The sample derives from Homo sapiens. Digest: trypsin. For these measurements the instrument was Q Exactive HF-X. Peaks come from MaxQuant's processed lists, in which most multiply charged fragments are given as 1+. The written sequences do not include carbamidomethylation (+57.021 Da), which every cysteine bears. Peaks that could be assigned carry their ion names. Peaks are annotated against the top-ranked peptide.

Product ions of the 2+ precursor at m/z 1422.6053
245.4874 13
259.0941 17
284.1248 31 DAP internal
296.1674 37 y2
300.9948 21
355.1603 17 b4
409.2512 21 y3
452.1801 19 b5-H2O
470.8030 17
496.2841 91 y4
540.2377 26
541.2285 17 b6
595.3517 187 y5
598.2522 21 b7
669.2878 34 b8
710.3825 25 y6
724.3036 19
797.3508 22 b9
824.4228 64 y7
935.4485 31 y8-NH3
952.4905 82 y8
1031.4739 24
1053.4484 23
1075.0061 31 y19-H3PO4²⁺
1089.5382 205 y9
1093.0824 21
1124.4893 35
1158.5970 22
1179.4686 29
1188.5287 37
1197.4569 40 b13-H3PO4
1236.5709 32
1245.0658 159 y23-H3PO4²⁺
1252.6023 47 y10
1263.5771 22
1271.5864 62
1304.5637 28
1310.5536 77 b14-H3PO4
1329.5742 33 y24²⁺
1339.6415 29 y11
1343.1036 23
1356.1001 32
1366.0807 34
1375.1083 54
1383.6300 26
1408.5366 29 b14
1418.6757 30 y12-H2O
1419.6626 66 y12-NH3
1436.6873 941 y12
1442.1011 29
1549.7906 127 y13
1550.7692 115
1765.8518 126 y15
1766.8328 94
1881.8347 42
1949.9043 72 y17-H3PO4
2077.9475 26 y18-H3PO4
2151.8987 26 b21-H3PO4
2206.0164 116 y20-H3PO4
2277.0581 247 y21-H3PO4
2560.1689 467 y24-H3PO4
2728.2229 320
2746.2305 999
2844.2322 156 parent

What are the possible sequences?
ADAPDAGAQS(+79.97)DSELPSYHQNDVSLDR(+6.02)
Confidence: 0.98
Alternatives: none found

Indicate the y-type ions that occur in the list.
y2, y3, y4, y5, y6, y7, y8, y9, y10, y11, y12, y13, y15 and y24.

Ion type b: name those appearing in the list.
b4, b6, b7, b8, b9 and b14.

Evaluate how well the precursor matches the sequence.
Computed m/z 1422.6062, giving -0.6 ppm error.

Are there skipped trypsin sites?
No missed cleavages.